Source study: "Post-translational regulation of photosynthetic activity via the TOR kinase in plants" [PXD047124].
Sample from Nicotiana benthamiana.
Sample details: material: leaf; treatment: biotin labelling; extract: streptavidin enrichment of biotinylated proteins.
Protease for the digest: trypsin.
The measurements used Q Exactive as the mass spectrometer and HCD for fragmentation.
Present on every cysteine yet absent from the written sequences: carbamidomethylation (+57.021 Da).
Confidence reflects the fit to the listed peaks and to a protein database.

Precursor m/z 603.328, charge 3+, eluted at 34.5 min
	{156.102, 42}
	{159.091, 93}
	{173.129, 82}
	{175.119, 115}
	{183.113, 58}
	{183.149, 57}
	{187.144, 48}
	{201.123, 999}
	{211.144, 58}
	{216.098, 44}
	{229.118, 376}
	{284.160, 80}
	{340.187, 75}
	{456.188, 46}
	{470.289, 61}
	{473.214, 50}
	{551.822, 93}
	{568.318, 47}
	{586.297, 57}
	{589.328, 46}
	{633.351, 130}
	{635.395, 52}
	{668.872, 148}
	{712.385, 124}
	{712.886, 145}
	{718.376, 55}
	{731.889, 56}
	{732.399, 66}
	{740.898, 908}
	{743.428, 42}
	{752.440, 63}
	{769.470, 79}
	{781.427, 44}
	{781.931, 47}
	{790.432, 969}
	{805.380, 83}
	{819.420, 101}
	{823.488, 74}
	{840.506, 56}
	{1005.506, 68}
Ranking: {"DIVGSAYYVAPEVLRR": "95%", "DLVGSAYYVAPEVLRR": "5%"}
Leucine and isoleucine cannot be told apart here.
Theoretical neutral mass: 1806.9628 Da
Explained intensity: 76%
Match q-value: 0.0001
Observed mass: 1806.962 Da
Stretches of unproven order: D1-I2, P11-R15
Marked peaks (best match): 175.119 is y1, 769.470 is y6, 840.506 is y7, 470.289 is y8²⁺, 551.822 is y9²⁺, 633.351 is y10²⁺, 668.872 is y11²⁺, 712.385 is y12²⁺, 740.898 is y13²⁺, 790.432 is y14²⁺, 229.118 is b2, 752.440 is y6-NH3, 731.889 is y13-H2O²⁺, 781.427 is y14-H2O²⁺, 201.123 is a2, 216.098 is int(GSA), 712.886 is y12²⁺+i, 781.931 is y14-H2O²⁺+i